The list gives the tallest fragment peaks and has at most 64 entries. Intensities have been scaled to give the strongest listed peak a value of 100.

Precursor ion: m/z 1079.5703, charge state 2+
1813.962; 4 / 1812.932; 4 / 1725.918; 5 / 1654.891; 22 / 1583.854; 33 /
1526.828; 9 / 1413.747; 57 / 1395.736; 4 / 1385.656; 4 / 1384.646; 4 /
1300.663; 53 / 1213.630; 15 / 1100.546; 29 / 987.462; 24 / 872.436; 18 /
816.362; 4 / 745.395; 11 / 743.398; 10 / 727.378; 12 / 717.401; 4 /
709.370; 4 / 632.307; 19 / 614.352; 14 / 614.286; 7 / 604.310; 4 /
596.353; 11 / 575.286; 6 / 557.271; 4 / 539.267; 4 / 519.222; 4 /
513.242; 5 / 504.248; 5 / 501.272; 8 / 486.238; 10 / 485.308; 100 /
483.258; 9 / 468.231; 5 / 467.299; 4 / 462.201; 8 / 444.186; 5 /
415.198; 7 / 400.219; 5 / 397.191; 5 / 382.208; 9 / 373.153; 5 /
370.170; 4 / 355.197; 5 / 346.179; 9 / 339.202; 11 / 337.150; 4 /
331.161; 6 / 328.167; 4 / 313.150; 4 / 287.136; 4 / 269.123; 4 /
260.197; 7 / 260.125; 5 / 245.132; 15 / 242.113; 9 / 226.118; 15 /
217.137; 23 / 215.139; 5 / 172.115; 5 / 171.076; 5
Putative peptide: MITSAAGIISLLDEEEPQLK (near certain)
PTMs: none; Elemental formula: C94H160N22O33S; Mass error: +1.0 ppm; Matched intensity: 81%; Bond coverage: 16 of 19; Organism: Mus musculus; Order not shown by the fragments: M1-I2, P17-Q18, L19-K20
Marked peaks: internal-IT = 215.14 | a2 = 217.14 | internal-PQ = 226.12 | internal-TSA-H2O = 242.11 | b2 = 245.13 | internal-TSA = 260.13 | y2 = 260.20 | internal-SAAG = 287.14 | b3-H2O = 328.17 | internal-TSAA = 331.16 | internal-PQL = 339.20 | b3 = 346.18 | b4-H2O = 415.20 | y4-H2O = 467.30 | y4 = 485.31 | b5-H2O = 486.24 | b5 = 504.25 | b6-H2O = 557.27 | b6 = 575.29 | a7 = 604.31 | y5 = 614.35 | b7 = 632.31 | a8 = 717.40 | b8-H2O = 727.38 | y6 = 743.40 | b8 = 745.40 | y7 = 872.44 | y8 = 987.46 | y9 = 1100.55 | y10 = 1213.63 | y11 = 1300.66 | y12-H2O = 1395.74 | y12 = 1413.75 | y13 = 1526.83 | y14 = 1583.85 | y15 = 1654.89 | y16 = 1725.92

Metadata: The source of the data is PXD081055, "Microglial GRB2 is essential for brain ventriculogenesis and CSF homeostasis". Organism of origin: Mus musculus. Cleaved with trypsin. Instrument: Q Exactive Plus (fragmentation by HCD).